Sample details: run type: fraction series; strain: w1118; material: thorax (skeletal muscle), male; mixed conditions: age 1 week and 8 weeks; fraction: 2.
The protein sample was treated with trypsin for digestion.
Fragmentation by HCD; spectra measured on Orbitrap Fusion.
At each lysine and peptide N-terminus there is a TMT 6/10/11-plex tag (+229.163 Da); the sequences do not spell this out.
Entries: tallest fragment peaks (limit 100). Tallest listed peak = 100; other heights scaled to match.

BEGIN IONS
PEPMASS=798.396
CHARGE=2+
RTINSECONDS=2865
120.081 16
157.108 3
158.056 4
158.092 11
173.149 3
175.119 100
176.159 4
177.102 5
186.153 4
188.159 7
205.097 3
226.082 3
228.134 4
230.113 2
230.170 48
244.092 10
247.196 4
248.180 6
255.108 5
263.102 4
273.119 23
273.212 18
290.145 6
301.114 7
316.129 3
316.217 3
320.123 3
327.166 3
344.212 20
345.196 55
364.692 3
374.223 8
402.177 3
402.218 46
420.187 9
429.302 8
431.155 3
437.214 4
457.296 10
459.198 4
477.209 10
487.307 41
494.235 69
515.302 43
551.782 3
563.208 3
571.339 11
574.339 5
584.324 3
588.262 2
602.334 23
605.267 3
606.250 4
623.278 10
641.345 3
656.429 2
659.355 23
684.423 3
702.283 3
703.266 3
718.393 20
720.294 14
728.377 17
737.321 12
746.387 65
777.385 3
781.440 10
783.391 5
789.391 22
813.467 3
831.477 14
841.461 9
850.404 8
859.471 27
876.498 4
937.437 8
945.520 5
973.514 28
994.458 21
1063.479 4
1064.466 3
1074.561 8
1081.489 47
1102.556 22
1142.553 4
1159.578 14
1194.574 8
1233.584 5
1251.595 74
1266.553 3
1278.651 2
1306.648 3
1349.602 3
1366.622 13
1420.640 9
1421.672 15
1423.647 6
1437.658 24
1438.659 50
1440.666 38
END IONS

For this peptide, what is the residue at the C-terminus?
Arginine, written R.

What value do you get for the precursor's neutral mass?
Mass (neutral) 1594.777 Da, computed as (m/z − 1.00728) × 2.

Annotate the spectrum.
175.12 is y1 +R, 290.15 is y2 +D, 437.21 is y3 +F, 494.24 is y4 +G, 623.28 is y5 +E, 737.32 is y6 +N, 850.40 is y7 +I, 937.44 is y8 +S, 994.46 is y9 +G, 1081.49 is y10 +S, 1194.57 is y11 +I, 1251.60 is y12 +G, 345.20 is b1 +D, 402.22 is b2 +G, 515.30 is b3 +I, 602.33 is b4 +S, 659.36 is b5 +G, 746.39 is b6 +S, 859.47 is b7 +I, 973.51 is b8 +N, 1102.56 is b9 +E, 1159.58 is b10 +G, 1306.65 is b11 +F, 1421.67 is b12 +D, 157.11 is y1-18, 158.09 is y1-17, 273.12 is y2-17, 420.19 is y3-17, 477.21 is y4-17, 605.27 is y5-18, 606.25 is y5-17, 720.29 is y6-17, 1063.48 is y10-18, 1064.47 is y10-17, 1233.58 is y12-18, 584.32 is b4-18, 641.35 is b5-18, 728.38 is b6-18, 841.46 is b7-18, 1142.55 is b10-17, 374.22 is a2, 487.31 is a3, 574.34 is a4, 718.39 is a6, 831.48 is a7, 945.52 is a8, 1074.56 is a9, 1278.65 is a11, 789.39 is parent-18^2, 177.10 is int GF-28, 205.10 is int GF, 226.08 is int NE-18, 228.13 is int IN, 244.09 is int NE, 263.10 is int FD, 301.11 is int NEG, 320.12 is int GFD, 120.08 is imm(F), 230.17 is intact tag

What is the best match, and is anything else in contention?
1) DGISGSINEGFDR, probability 99%

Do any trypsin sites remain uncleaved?
The peptide contains none.